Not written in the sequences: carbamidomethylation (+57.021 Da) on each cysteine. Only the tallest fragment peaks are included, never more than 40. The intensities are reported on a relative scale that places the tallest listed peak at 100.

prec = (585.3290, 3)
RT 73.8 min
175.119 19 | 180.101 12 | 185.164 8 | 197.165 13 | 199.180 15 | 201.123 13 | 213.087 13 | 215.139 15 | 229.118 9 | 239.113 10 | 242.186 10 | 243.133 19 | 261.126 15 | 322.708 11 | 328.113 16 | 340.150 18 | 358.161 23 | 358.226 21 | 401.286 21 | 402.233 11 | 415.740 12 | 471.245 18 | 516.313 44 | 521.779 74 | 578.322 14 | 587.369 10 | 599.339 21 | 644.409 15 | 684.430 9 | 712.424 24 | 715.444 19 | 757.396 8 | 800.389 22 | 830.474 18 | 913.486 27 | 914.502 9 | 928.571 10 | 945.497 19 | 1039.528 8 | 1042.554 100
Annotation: [(175.119, "y1"), (401.286, "y3"), (516.313, "y4"), (644.409, "y5"), (322.708, "y5^2+"), (715.444, "y6"), (358.226, "y6^2+"), (830.474, "y7"), (415.740, "y7^2+"), (945.497, "y8"), (1042.554, "y9"), (521.779, "y9^2+"), (578.322, "y10^2+"), (242.186, "b2"), (599.339, "b5"), (712.424, "b6"), (1039.528, "b9"), (684.430, "a6"), (201.123, "internal LD-CO"), (213.087, "internal PD"), (215.139, "internal LE-CO"), (229.118, "internal LD"), (243.133, "internal LE"), (328.113, "internal PDD"), (340.150, "internal ELD-H2O"), (358.161, "internal ELD"), (471.245, "internal LELD")]
Best match: KLELDIPDDAKDLIR
Estimated probability: 99%
Modified residues: none | Calculated monoisotopic mass: 1752.9622 Da | Explained intensity: 78% | Cleavages seen: 10 of 14

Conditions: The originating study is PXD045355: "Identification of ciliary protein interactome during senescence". The analysed material came from Homo sapiens. Recorded for this sample: strain: RPTEC/TERT1; material: renal proximal tubular epithelial cells; genotype: APEX2 only; extract: streptavidin enrichment of biotinylated proteins. The proteins underwent trypsin digestion. Mass spectrometer used: Q Exactive.